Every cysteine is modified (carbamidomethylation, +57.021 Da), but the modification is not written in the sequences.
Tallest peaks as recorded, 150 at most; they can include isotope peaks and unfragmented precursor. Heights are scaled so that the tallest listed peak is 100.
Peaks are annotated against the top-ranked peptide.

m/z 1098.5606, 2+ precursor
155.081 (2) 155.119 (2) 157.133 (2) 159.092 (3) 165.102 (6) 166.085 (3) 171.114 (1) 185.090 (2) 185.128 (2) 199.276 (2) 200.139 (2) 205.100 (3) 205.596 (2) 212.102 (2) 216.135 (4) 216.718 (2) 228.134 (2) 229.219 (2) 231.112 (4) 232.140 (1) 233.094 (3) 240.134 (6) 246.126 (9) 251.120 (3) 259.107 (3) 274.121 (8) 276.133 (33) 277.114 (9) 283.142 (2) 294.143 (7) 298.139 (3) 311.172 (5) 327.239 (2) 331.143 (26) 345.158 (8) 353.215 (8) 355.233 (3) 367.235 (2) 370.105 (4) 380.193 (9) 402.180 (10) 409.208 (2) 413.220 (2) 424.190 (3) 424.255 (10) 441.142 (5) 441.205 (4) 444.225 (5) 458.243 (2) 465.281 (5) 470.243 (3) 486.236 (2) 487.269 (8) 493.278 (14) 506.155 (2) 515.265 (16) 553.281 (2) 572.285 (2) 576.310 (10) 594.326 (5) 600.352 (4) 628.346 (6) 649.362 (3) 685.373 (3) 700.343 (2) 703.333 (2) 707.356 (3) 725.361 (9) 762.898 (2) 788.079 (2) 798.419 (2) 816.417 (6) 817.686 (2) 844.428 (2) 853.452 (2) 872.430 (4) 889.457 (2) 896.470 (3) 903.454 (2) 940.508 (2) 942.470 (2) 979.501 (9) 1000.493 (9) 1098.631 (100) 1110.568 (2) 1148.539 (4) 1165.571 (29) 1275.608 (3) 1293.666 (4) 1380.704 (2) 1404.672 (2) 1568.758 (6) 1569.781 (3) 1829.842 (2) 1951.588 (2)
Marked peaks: 276.133 y(2)-H2O, 1165.571 y(10), 331.143 b(3), 515.265 b(5), 493.278 internal-PPANI, 277.114 y(2)-NH3, 380.193 internal-PPAN, 487.269 a(5), 345.158 internal-CIA, 294.143 y(2), 1568.758 y(14), 628.346 b(6), 816.417 b(8), 444.225 b(4), 594.326 internal-PPANIT, 1148.539 y(10)-NH3, 1293.666 y(11), 441.205 y(3), 600.352 a(6), 685.373 b(7), 166.085 y(1), 355.233 internal-IALG, 424.190 y(3)-NH3, 1110.568 b(11)-H2O, 283.142 internal-PAN, 903.454 b(9), 1380.704 y(12), 458.243 internal-ICIA, 171.114 b(2)
Best candidate: GICIALGMSKPPANITMFQF
Conf.: 0.90
Modified residues: only the fixed ones; Calculated monoisotopic mass: 2195.0941 Da; Mass error: +5.7 ppm; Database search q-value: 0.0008

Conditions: The origin of the sample is Rattus norvegicus. The sample: material: bone marrow mesenchymal stem cells (lysate); pull-down: anti-IPO7 antibody; extract: immunoprecipitate. Proteins were subjected to digestion with trypsin. The experiment used Q Exactive as its mass spectrometer. These are deconvoluted peaks, so an ion of higher charge, the precursor included, can appear at its 1+ m/z.